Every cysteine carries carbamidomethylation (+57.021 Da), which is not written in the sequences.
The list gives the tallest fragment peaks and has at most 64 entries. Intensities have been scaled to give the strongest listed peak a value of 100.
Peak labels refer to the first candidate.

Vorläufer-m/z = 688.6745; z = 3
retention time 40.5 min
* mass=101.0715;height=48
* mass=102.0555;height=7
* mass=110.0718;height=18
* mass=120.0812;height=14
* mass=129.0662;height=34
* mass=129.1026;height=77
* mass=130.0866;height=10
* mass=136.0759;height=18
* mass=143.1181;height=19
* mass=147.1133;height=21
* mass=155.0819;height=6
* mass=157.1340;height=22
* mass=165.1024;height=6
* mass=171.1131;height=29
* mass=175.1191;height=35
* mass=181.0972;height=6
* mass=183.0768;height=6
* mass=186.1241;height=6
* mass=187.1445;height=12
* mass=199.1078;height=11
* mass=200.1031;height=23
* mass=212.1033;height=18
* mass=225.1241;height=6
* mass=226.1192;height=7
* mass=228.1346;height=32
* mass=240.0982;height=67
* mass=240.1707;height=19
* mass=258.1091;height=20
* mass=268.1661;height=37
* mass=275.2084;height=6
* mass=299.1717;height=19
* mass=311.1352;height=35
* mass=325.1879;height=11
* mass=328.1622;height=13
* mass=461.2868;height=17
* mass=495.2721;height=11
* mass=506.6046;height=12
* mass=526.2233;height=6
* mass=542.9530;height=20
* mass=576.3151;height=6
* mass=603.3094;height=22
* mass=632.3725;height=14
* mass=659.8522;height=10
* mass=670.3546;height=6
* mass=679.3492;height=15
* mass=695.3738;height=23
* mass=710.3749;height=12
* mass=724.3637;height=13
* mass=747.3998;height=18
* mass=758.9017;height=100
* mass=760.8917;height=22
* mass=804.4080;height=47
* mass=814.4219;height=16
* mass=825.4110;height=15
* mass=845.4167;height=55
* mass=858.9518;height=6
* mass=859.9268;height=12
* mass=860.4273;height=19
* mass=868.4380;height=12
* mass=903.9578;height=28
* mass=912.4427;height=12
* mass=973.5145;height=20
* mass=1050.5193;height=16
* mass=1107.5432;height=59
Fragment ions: 147.1133: y1 | 275.2084: y2 | 461.2868: y3 | 576.3151: y4 | 845.4167: y7 | 973.5145: y8 | 695.3738: y12^2 | 760.8917: y13^2 | 804.4080: y14^2 | 868.4380: y15^2 | 903.9578: y16^2 | 258.1091: b2 | 129.1026: y1-18 | 130.0866: y1-17 | 859.9268: y15-17^2 | 240.0982: b2-18 | 311.1352: b3-18 | 526.2233: b5-18 | 102.0555: a1 | 328.1622: internal-QAQ | 101.0715: Q immonium | 860.4273: y15-17^2 iso1
Best candidate: Q[Deamidated]QAQSMTTTIKPGDDWKK, 0.90; alternatively QQ[Deamidated]AQSMTTTIKPGDDWKK, 0.05
Localization is not certain.
Mods: deamidation on Q1
Molecular formula: C88H142N24O31S
Intensity explained: 42%
Protein: Probable ATP-dependent RNA helicase DDX6 (DDX6, P26196)
Residues: 57-74
Neutral mass: 2063.002 Da
Order not shown by the fragments: Q1-Q2, T7-I10, P12-D14

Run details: Organism of origin: Homo sapiens. Experimental condition: material: bladder tissue; method: LC-MS/MS, Q Exactive HF. Fragmented by HCD.